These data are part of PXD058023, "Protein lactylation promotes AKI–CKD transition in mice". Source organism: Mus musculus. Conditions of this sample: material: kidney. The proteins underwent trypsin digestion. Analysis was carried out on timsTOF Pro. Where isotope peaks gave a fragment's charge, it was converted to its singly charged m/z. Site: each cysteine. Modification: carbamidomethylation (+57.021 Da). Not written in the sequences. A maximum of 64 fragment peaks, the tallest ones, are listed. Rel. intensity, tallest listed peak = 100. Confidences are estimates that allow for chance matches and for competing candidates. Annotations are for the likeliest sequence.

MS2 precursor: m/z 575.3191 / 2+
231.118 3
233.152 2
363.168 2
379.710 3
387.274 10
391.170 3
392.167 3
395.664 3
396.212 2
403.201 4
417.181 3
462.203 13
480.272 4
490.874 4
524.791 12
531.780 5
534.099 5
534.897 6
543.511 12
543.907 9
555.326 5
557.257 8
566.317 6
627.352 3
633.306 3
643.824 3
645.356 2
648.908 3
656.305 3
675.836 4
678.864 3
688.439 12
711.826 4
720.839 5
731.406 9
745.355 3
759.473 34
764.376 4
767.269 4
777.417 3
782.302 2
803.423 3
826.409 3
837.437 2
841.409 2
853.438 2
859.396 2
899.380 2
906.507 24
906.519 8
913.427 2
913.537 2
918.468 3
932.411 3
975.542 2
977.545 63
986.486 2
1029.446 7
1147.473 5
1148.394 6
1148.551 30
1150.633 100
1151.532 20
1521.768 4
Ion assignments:
- 387.274: y(3)
- 688.439: y(5)
- 759.473: y(6)
- 906.507: y(7)
- 977.545: y(8)
- 524.791: y(9)^2
- 391.170: b(4)
- 462.203: b(5)
- 480.272: y(8)-H2O^2
- 745.355: b(7)-H2O
- 363.168: a(4)
- 566.317: parent-H2O^2
Rank 1: TAAM[Oxidation]ASK[hydroxyisobutyryl]VIR - 0.90
Formula: C48H88N14O16S | Calculated mass: 1148.6223 Da | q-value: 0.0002 | Organism: Mus musculus | Precursor neutral mass: 1148.624 Da